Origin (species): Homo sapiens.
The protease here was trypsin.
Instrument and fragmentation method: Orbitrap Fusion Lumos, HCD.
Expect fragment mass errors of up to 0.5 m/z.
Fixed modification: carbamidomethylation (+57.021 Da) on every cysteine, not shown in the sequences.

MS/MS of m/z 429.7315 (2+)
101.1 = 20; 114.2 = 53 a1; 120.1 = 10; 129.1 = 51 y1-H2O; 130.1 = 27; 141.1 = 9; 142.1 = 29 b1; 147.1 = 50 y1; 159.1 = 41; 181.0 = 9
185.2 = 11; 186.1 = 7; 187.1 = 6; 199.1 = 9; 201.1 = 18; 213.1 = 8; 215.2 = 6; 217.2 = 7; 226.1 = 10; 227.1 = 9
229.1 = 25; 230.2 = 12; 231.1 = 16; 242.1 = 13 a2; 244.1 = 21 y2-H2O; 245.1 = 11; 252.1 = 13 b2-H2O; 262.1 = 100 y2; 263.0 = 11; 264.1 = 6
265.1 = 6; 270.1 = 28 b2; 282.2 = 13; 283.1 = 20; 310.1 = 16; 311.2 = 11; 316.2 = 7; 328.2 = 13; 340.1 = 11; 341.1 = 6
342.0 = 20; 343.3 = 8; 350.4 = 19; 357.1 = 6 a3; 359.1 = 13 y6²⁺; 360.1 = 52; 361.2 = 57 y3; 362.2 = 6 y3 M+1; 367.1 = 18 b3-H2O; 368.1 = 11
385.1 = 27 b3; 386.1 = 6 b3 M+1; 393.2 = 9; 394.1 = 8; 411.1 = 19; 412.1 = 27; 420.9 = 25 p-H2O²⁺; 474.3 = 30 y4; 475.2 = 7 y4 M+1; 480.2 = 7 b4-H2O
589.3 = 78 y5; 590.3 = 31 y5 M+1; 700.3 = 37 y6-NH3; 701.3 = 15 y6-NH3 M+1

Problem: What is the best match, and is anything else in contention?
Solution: [+27.9949]-LQDLVDK [0.90]

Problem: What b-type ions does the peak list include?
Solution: b1, b2 and b3.